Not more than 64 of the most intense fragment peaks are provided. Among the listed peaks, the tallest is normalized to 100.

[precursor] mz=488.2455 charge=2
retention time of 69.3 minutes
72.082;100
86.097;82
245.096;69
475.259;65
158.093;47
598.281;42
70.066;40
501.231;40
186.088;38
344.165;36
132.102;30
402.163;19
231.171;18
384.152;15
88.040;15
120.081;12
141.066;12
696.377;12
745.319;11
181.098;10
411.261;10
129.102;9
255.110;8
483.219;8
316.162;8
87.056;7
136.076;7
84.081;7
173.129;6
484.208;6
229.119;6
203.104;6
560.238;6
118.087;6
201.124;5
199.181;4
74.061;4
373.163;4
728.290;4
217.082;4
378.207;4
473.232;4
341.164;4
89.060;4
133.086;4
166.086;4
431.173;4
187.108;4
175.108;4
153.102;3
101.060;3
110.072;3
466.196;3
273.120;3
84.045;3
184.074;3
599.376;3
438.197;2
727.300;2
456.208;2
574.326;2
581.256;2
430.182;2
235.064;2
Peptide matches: {"NASEVPM[+15.9949]VL": "almost certain"}
Formula: C41H70N10O15S; Calculated monoisotopic mass: 974.4743 Da; Precursor mass error: +2.2 ppm; Bonds covered: 7 of 8; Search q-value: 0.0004; Protein: Arf-GAP with GTPase, ANK repeat and PH domain-containing protein 3 (AGAP3, Q96P47); Observed mass: 974.476 Da; Residues whose order the peaks leave open: N1-A2
Explained peaks:
| m/z | ion |
|---|---|
| 70.066 | Imm-P |
| 72.082 | Imm-V |
| 84.045 | Imm-E-H2O |
| 86.097 | Imm-L/I |
| 87.056 | a1 |
| 132.102 | y1 |
| 158.093 | a2 |
| 186.088 | b2 |
| 201.124 | internal EV-CO |
| 217.082 | internal SE |
| 229.119 | internal EV |
| 231.171 | y2 |
| 245.096 | internal PM[+15.9949] |
| 255.110 | b3-H2O |
| 273.120 | b3 |
| 344.165 | internal VPM[+15.9949] |
| 378.207 | y3 |
| 384.152 | b4-H2O |
| 402.163 | b4 |
| 411.261 | y4-CH4SO |
| 475.259 | y4 |
| 483.219 | b5-H2O |
| 484.208 | b5-NH3 |
| 501.231 | b5 |
| 574.326 | y5 |
| 581.256 | b6-NH3 |
| 598.281 | b6 |
| 728.290 | b7-NH3 |
| 745.319 | b7 |

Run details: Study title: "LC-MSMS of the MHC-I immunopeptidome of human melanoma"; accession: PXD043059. Taxonomy: Homo sapiens. Sample details: extract: MHC class I immunoprecipitated peptides. No protease was added before measurement. Data were collected on orbitrap.